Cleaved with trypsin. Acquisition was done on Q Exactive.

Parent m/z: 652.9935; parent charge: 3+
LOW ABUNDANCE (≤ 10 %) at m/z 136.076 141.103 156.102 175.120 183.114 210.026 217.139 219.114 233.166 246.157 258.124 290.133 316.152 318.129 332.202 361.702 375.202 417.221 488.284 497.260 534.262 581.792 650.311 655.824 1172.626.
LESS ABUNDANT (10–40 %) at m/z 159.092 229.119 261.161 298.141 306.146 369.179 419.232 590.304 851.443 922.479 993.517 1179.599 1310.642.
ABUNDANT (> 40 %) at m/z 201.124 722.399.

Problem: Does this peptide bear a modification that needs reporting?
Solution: Negative.

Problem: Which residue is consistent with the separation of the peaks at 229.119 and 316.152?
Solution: It works out to 87.033, which fits serine (S) (residue mass 87.032).

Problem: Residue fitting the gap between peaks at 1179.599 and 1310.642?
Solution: The step is 131.043; methionine (M) has residue mass 131.040 and matches it.

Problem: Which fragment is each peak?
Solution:
| m/z | ion |
|---|---|
| 175.120 | y1 |
| 246.157 | y2 |
| 375.202 | y3 |
| 488.284 | y4 |
| 722.399 | y6 |
| 361.702 | y6^2+ |
| 851.443 | y7 |
| 922.479 | y8 |
| 993.517 | y9 |
| 497.260 | y9^2+ |
| 1179.599 | y10 |
| 590.304 | y10^2+ |
| 1310.642 | y11 |
| 655.824 | y11^2+ |
| 229.119 | b2 |
| 316.152 | b3 |
| 534.262 | b5 |
| 417.221 | y7-18^2+ |
| 581.792 | y10-17^2+ |
| 298.141 | b3-18 |
| 369.179 | b4-18 |
| 201.124 | a2 |
| 219.114 | int. AF |
| 233.166 | int. FL-28 |
| 258.124 | int. WA |
| 261.161 | int. FL |
| 290.133 | int. MW-28 |
| 306.146 | int. SAF |
| 318.129 | int. MW |
| 332.202 | int. AFL |
| 419.232 | int. ISAF |
| 159.092 | W immonium |

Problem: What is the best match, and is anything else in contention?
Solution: DISAFLMWAAEPHLEAR
Match probability: 0.99

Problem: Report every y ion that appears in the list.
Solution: y1, y2, y3, y4, y6, y7, y8, y9, y10 and y11.

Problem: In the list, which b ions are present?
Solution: b2, b3 and b5.

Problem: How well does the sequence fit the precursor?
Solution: Expected m/z 652.9927; deviation +1.2 ppm.